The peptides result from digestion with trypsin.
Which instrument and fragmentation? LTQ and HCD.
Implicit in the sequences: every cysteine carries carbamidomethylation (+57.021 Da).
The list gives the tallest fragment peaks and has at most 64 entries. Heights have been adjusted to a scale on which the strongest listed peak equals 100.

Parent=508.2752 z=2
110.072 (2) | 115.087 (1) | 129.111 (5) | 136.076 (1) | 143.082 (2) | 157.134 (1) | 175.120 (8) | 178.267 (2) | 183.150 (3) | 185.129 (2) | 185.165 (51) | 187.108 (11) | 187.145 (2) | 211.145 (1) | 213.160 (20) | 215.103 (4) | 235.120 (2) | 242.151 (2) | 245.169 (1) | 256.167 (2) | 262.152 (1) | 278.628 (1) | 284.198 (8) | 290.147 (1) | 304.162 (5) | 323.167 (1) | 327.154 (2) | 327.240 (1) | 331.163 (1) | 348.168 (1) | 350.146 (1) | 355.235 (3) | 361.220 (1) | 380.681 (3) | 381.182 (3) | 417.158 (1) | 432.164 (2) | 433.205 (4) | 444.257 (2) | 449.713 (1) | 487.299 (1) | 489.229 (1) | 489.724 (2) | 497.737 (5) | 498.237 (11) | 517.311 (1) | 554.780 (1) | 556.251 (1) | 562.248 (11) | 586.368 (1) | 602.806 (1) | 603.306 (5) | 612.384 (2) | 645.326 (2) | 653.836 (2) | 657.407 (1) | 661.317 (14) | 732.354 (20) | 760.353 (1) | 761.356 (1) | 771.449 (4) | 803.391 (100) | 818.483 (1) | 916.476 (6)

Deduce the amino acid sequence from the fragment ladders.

The precursor m/z of 508.2752 at charge 2+ translates to a neutral mass of 1014.536 Da.

y series (read from the C-terminus; start 19.018, water plus a proton):
y1 175.120: +156.102 = R
y2 304.162: +129.042 = E
y3 433.205: +129.043 = E
y4 562.248: +129.043 = E
y5 661.317: +99.069 = V
y6 732.354: +71.037 = A
y7 803.391: +71.037 = A
y8 916.476: +113.085 = L/I
From the end of the y ladder to the whole peptide (MH+): 99.07 = V

Starting from a proton (1.007), the b series reads from the N-terminus:
b2 213.160: +212.153 = maybe L/I + V; order not shown
b3 284.198: +71.038 = A
b4 355.235: +71.037 = A

Answer: the peptide is VIAAVEEER, with calculated mass 1014.535 Da. The masses do not tell L from I, so that choice is not read from the ladders.

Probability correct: 99%
Fragment matches: 803.391 y7; 185.165 a2; 732.354 y6; 213.160 b2; 661.317 y5; 562.248 y4; 175.120 y1; 284.198 b3; 916.476 y8; 304.162 y2; 433.205 y3; 355.235 b4; 185.129 IA internal; 256.167 IAA internal; 143.082 AA internal; 242.151 AAV internal; 115.087 AA-CO internal; 327.240 a4; 331.163 y5 2+; 157.134 IA-CO internal